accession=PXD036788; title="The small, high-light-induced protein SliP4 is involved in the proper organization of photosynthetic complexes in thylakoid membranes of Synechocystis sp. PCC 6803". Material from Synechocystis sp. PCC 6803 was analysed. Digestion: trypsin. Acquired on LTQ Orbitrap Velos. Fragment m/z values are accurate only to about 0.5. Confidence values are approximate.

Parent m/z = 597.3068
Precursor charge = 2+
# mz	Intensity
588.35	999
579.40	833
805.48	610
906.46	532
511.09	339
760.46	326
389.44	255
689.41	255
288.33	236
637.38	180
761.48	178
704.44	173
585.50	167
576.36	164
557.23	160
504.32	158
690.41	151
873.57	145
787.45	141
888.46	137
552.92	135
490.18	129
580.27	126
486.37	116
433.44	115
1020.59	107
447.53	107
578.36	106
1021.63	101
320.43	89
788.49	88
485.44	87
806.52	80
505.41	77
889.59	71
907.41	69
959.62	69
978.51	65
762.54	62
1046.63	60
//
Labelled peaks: 288.33 is y3, 389.44 is y4, 490.18 is y5, 557.23 is b5, 588.35 is p-H2O 2+, 637.38 is y6, 704.44 is b6, 787.45 is b7-H2O, 788.49 is b7-H2O M+1, 805.48 is b7, 806.52 is b7 M+1, 888.46 is b8-H2O, 906.46 is b8, 907.41 is b8 M+1
Proposed sequence: LTINDFTTPTA
Estimated probability: 0.90
Molecular formula: C53H84N12O19 | Error: +1.2 ppm | Cleavages seen: 4 of 10 | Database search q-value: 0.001 | Protein match: Iron-regulated protein (frpC, P73019) | Location: 581-591 | Order taken from the database: L1-D5, P9-A11